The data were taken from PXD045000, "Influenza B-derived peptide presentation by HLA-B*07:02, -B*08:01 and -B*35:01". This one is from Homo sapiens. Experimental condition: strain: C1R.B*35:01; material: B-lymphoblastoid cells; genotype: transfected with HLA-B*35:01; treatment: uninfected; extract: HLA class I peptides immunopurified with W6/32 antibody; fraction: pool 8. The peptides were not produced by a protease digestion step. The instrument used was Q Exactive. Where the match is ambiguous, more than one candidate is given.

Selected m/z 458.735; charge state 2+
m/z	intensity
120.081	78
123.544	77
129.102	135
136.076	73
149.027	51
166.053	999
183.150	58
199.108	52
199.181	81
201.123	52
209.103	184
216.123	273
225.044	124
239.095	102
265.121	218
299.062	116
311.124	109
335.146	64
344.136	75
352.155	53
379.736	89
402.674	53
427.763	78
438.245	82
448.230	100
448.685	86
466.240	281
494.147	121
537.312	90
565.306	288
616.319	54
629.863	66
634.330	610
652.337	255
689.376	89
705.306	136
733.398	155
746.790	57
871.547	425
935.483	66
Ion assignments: 166.053 (y(1) +M[Oxidation]), 265.121 (y(2) +V), 352.155 (y(3) +S), 209.103 (b(2) +HA), 466.240 (b(5) +GSL), 565.306 (b(6) +V), 652.337 (b(7) +S), 201.123 (y(2)-CH4SO), 335.146 (b(4)-H2O), 448.230 (b(5)-H2O), 634.330 (b(7)-H2O), 733.398 (b(8)-H2O), 438.245 (a(5)), 537.312 (a(6))
Proposed peptides:
1. HAGSLVSVM[Oxidation] (confidence 99%)
PTMs: oxidation on M9
Chemical formula: C38H65N11O13S
Monoisotopic mass: 915.4484 Da
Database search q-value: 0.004
Taxon: Homo sapiens
Stretches of unproven order: H1-A2, G3-L5